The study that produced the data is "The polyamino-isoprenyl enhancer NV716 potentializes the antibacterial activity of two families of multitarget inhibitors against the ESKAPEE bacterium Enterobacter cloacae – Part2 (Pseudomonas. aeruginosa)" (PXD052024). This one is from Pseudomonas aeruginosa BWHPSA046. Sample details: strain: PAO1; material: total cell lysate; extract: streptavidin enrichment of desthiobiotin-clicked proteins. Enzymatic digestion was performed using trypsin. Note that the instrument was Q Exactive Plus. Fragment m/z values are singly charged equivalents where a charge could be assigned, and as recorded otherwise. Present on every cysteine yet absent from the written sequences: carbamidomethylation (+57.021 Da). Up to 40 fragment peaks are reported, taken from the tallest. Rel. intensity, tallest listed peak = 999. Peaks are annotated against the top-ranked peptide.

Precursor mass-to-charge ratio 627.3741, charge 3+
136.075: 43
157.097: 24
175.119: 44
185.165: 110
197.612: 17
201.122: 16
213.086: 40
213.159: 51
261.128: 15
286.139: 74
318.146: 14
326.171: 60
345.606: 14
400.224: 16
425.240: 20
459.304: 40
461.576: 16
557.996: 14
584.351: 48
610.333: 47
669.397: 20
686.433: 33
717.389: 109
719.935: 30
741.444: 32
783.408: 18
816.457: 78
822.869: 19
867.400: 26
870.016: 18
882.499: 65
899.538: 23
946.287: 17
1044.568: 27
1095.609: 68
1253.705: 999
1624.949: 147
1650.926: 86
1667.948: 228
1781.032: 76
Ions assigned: y1 +R (175.119), y3 +IK(+43.01) (459.304), y5 +NL (686.433), y8 +GGV (899.538), y13^2 (741.444), y15 +AD (1667.948), y16 +L (1781.032), b2 +VL (213.159), b8 (882.499), b11 +VGG (1095.609), y5-17 (669.397), y15-17 (1650.926), a2 (185.165)
Peptide call: VLADDRLVVGGVNLIK(+43.01)R, highly likely
Modified residues: carbamylation on K16
Molecular formula: C82H146N26O24
Mass error: +0.1 ppm
Cleavages seen: 9 of 16
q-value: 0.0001
Source protein: Large ribosomal subunit protein uL24 (rplX, Q9HWE6)
Location: 27-43
Stretches of unproven order: A3-D4, D5-V8, N13-L14, I15-K16